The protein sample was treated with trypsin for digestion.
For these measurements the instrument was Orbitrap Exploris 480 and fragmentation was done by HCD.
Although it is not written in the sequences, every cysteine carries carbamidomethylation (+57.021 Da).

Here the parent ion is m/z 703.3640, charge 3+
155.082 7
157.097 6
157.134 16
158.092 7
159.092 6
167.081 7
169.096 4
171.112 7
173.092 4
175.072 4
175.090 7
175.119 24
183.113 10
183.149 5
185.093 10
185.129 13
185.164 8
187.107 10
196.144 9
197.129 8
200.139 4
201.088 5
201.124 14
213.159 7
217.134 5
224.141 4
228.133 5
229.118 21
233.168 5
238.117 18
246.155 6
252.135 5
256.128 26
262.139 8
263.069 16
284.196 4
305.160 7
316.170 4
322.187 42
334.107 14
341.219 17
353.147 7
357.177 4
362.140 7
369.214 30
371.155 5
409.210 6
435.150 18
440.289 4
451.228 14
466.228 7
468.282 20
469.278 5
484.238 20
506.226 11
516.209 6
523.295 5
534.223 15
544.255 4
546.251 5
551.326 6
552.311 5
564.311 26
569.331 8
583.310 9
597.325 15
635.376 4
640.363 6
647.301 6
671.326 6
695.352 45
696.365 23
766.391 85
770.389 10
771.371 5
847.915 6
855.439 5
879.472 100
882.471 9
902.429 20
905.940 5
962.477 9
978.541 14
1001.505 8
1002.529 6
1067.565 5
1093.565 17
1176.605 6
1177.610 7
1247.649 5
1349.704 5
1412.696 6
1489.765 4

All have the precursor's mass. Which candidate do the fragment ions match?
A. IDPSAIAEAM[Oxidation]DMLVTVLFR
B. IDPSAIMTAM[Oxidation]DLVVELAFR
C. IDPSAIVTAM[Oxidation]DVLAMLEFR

Option C: IDPSAIVTAM[Oxidation]DVLAMLEFR. Counting the matched b and y ions gives 6 for A, 5 for B and 13 for C.

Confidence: 0.99
Assignments: 879.472: y7, 766.391: y6, 695.352: y5, 322.187: y2, 369.214: int PSAI, 256.128: int PSA, 564.311: y4, 175.119: y1, 229.118: b2, 484.238: b5, 468.282: int PSAIV, 435.150: int TAM[Oxidation]D, 238.117: int PSA-H2O, 1093.565: y9, 263.069: int M[Oxidation]D, 157.134: int AI-CO, 597.325: b6, 201.124: a2, 978.541: y8, 451.228: y3, 334.107: int AM[Oxidation]D, 185.129: int AI, 185.093: int PS, 569.331: a6, 185.164: int IV-CO, 155.082: int TA-H2O, 305.160: y2-NH3, 158.092: y1-NH3, 1177.610: y10-CH4SO 13C, 167.081: int PS-H2O, 213.159: int IV, 466.228: b5-H2O, 1176.605: y10-CH4SO, 157.097: int PS-CO, 1412.696: y12, 371.155: int DPSA, 1247.649: y11-CH4SO, 173.092: int TA, 284.196: int AIV, 316.170: int LAM